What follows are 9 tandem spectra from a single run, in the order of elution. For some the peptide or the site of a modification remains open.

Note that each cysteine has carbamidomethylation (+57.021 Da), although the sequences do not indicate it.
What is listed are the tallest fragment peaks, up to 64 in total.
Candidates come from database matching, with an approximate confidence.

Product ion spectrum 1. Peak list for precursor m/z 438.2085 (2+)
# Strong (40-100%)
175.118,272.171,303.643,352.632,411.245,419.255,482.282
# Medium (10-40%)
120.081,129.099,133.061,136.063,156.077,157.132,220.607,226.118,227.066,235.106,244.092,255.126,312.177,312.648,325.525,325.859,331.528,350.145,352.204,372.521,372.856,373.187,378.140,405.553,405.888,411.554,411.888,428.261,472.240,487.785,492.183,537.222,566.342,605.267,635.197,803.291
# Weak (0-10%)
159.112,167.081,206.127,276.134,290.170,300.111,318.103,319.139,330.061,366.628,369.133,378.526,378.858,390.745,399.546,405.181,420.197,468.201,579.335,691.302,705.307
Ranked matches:
  DHPDVHR	30%
Observed mass: 874.402 Da
Marked peaks:
175.118  y(1)
255.126  y(4)-NH3(2+)
312.177  y(2)
350.145  b(3)
411.245  y(3)

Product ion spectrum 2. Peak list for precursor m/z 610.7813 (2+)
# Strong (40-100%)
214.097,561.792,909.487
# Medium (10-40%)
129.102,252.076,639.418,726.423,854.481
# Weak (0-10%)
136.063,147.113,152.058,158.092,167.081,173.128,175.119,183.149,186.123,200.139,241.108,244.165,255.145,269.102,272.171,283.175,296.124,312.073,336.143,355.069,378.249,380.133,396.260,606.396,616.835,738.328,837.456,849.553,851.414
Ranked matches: unassigned
Observed mass: 1219.548 Da

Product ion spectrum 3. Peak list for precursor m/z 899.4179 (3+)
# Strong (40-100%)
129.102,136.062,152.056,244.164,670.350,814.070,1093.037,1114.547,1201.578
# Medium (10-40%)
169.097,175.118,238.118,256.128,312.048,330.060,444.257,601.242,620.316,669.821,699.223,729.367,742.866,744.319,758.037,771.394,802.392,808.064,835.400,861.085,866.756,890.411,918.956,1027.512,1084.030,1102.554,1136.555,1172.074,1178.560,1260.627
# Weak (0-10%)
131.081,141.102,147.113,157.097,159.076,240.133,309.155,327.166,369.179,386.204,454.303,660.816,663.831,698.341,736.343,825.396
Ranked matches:
  SAPASPNHAGVLSAHSSGAQTPES(ph)LSR	50%
  SAPASPNHAGVLSAHSSGAQTPESLS(ph)R	45%
The doubt is over which residue is modified.
Observed mass: 2695.232 Da
Marked peaks, assuming the first:
129.102  internal GV-CO
131.081  a(2)
141.102  internal AP-CO
157.097  internal GV
159.076  b(2)
169.097  internal AP
175.118  y(1)
238.118  b(3)-H2O
240.133  internal APA
256.128  b(3)
309.155  b(4)-H2O
327.166  b(4)
386.204  y(7)-H3PO4(2+)
444.257  y(4)-H3PO4
669.821  y(13)-H3PO4(2+)
670.350  y(6)-H3PO4
742.866  b(16)(2+)
771.394  y(7)-H3PO4
866.756  precursor-H3PO4(3+)
890.411  b(10)
918.956  y(19)-H3PO4(2+)
1027.512  y(10)-H3PO4
1093.037  y(22)-H3PO4(2+)
1102.554  b(12)
1114.547  y(11)-H3PO4
1136.555  y(23)-H3PO4(2+)
1172.074  y(24)-H3PO4(2+)
1201.578  y(12)-H3PO4
1260.627  b(14)

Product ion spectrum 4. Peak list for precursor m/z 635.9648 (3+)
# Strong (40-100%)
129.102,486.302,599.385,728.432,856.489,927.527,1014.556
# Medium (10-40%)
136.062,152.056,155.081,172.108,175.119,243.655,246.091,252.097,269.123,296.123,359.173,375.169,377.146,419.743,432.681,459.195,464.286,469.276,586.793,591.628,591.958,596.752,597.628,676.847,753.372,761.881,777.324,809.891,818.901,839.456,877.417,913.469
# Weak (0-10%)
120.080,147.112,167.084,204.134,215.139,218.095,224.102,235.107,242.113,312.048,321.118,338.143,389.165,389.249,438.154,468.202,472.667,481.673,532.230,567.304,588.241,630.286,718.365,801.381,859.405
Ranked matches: no reliable match
Observed mass: 1904.873 Da

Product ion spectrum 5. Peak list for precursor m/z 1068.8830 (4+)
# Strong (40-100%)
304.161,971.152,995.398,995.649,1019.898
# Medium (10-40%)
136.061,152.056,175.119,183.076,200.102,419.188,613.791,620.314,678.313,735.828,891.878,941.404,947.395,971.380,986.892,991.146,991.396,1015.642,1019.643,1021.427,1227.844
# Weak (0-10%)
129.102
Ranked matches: none found
Observed mass: 4271.503 Da

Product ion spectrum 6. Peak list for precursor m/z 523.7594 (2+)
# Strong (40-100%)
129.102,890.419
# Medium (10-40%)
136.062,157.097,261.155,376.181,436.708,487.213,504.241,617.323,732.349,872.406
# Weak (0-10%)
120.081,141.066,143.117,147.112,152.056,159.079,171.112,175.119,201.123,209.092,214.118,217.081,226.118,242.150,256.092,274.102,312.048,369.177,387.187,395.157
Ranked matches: no reliable match
Observed mass: 1045.504 Da

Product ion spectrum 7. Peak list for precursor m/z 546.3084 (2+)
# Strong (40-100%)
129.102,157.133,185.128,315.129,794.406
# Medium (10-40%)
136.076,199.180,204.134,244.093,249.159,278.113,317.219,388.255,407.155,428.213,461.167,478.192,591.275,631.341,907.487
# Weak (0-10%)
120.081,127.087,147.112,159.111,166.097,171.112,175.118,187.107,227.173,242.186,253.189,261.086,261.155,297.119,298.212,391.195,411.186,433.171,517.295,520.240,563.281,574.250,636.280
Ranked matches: not identified
Observed mass: 1090.602 Da

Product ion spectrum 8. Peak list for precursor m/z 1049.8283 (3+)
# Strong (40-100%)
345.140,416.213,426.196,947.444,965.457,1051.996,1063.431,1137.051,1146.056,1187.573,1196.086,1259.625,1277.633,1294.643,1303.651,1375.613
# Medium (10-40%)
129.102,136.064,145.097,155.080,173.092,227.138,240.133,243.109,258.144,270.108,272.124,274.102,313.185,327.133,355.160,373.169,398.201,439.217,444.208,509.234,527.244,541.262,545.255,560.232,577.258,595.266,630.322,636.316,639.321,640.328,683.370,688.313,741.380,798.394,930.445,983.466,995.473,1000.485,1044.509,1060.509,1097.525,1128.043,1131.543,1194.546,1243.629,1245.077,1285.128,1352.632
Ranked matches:
  ATDGVTLTGINQTGDQSLPSKPSSVS(ph)SYEK	50%
  ATDGVTLTGINQTGDQSLPSKPSSVSS(ph)YEK	25%
  ATDGVTLTGINQTGDQSLPSKPSS(ph)VSSYEK	10%
The doubt is over which residue is modified.
Observed mass: 3146.463 Da
Marked peaks, assuming the first:
129.102  y(1)-H2O
145.097  a(2)
155.080  b(2)-H2O
173.092  b(2)
243.109  internal NQ
258.144  y(2)-H2O
270.108  b(3)-H2O
272.124  internal DGV
274.102  internal TDG
313.185  internal PSK
327.133  b(4)-H2O
345.140  b(4)
373.169  internal TDGV
416.213  a(5)
426.196  b(5)-H2O
439.217  y(3)
444.208  b(5)
527.244  b(6)-H2O
545.255  b(6)
595.266  y(5)-H3PO4
639.321  y(12)-H3PO4(2+)
640.328  b(7)-H2O
688.313  y(12)(2+)
741.380  b(8)-H2O
798.394  b(9)-H2O
965.457  y(9)-H3PO4
1063.431  y(9)
1146.056  y(22)-H3PO4(2+)
1277.633  y(12)-H3PO4
1303.651  y(25)-H3PO4(2+)
1352.632  y(25)(2+)
1375.613  y(12)

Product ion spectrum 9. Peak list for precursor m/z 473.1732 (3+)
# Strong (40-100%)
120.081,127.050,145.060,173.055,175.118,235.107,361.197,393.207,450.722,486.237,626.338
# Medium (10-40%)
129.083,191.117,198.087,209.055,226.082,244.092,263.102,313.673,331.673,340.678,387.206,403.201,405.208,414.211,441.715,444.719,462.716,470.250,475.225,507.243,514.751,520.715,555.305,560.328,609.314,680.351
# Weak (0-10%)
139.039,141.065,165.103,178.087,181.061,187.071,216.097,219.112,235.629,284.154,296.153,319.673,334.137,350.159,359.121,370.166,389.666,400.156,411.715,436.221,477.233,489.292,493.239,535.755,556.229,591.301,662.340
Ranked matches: not identified
Observed mass: 1416.498 Da

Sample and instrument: Sampled organism(s): Homo sapiens. The sample: material: cancer cell line. Digestion protease: trypsin. MS/MS acquired on Q Exactive Plus.